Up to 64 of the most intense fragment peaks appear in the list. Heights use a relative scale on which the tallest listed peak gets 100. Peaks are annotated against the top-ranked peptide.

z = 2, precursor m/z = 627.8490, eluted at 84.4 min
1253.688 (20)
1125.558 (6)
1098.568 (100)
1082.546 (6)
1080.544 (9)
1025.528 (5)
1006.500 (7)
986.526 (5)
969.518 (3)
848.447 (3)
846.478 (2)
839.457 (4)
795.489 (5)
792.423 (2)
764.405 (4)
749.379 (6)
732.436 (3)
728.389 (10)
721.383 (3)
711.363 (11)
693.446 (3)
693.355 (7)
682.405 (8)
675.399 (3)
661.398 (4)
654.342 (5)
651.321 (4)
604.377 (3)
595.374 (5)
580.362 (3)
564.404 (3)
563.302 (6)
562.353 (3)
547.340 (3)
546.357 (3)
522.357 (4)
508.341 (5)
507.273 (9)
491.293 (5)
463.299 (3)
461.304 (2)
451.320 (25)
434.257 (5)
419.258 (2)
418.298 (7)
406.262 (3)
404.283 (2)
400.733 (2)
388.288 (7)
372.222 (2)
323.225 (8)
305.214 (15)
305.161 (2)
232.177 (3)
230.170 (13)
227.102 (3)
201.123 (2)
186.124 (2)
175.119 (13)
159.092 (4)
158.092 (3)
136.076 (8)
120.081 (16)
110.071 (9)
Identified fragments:
- Imm-F, 120.08
- y1-NH3, 158.09
- Imm-W, 159.09
- y1, 175.12
- y2-NH3, 305.16
- intact tag, 305.21
- a1, 463.30
- b1, 491.29
- b2, 604.38
- y6, 651.32
- b3, 661.40
- b4, 732.44
- y7, 764.41
- b5, 846.48
Proposed sequence: (tmtpro)-WLGANSFR
How sure: 90%
Alternative assignments: none in contention
Mods: a TMTpro tag on the N-terminus | Molecular formula: C52[13C]7H88N14[15N]2O14 | Error: -0.6 ppm | Intensity explained: 18% | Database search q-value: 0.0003 | Neutral mass: 1253.683 Da | Stretches of unproven order: S6-F7

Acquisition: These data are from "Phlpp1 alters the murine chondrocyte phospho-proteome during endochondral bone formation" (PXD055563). Taxonomy: Mus musculus. Sample details: material: chondrocytes; extract: total protein (unenriched); fraction: 06. enzyme=trypsin. Recorded on Orbitrap Fusion Lumos.